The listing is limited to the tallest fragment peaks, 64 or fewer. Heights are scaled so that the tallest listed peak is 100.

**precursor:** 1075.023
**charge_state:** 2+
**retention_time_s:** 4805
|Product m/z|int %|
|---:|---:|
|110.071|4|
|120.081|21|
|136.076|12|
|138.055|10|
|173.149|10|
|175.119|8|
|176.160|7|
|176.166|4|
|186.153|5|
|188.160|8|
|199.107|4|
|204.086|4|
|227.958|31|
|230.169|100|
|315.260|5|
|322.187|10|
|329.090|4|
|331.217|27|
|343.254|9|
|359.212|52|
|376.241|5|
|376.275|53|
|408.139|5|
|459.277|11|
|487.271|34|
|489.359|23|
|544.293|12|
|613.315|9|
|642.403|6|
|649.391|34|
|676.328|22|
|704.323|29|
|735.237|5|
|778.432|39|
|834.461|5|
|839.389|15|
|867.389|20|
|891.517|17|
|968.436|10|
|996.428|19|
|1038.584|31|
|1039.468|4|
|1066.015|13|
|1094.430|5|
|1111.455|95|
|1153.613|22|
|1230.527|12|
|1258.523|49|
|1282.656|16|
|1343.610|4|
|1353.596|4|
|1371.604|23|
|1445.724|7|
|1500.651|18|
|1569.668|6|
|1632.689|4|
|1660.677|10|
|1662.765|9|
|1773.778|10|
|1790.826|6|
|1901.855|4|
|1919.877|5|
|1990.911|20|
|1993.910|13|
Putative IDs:
1. [TMT6plex]-EQGC[Carbamidomethyl]YEDFIEC[Carbamidomethyl]LK[TMT6plex] | 0.99
PTMs: a TMT 6/10/11-plex tag on the N-terminus, carbamidomethylation on C4, carbamidomethylation on C11 and a TMT 6/10/11-plex tag on K13 | Molecular formula: C88[13C]8H147N19[15N]2O30S2 | Calculated monoisotopic mass: 2148.0273 Da | Explained intensity: 81% | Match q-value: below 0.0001 | Observed mass: 2148.031 Da
Explained peaks:
- F immonium, 120.081
- Y immonium, 136.076
- cleaved tag, 230.169
- a_1, 331.217
- b_1, 359.212
- y_1, 376.275
- int YED, 408.139
- a_2, 459.277
- b_2, 487.271
- y_2, 489.359
- b_3, 544.293
- y_3, 649.391
- a_4, 676.328
- b_4, 704.323
- y_4, 778.432
- a_5, 839.389
- b_5, 867.389
- y_5, 891.517
- a_6, 968.436
- b_6, 996.428
- y_6, 1038.584
- p-18^2, 1066.015
- b_7-17, 1094.430
- b_7, 1111.455
- y_7, 1153.613
- a_8, 1230.527
- b_8, 1258.523
- y_8, 1282.656
- a_9, 1343.610
- b_9-18, 1353.596
- b_9, 1371.604
- y_9, 1445.724
- b_10, 1500.651
- a_11, 1632.689
- b_11, 1660.677
- y_11, 1662.765
- b_12, 1773.778
- y_12, 1790.826

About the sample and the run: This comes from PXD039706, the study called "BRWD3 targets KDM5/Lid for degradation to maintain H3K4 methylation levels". The sample was prepared from Drosophila melanogaster. For digestion, trypsin was used. Fragmentation: HCD; instrument: Orbitrap Fusion.